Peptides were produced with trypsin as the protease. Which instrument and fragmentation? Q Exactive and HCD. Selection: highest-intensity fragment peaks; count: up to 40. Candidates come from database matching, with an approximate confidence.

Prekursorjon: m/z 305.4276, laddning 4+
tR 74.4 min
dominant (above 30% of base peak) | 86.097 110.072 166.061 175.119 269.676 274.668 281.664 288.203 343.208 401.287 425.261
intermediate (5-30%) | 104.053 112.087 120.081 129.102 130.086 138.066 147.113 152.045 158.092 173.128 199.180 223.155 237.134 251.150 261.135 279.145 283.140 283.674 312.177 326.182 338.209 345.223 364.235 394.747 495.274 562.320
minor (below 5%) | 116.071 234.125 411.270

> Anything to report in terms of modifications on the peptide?
No.

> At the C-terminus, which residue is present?
Arginine [R].

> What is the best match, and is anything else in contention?
KNGMLLHIHR [confident]

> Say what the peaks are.
y1 at 175.119, y2 at 312.177, y3 at 425.261, y4 at 562.320, y4^2 at 281.664, y5^2 at 338.209, y6^2 at 394.747, y1-17 at 158.092, b3-17 at 283.140, int. LH-28 at 223.155, int. LH at 251.150, int. LLH at 364.235, int. MLLH at 495.274, Imm-L/I at 86.097, Imm-M at 104.053, Imm-H at 110.072, Imm-R-17 at 112.087

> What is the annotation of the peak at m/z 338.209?
The peak at m/z 338.209 is y5^2: the last 5 residues (LHIHR), charge 2+.

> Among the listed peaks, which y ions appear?
y1, y2, y3, y4, y5 and y6.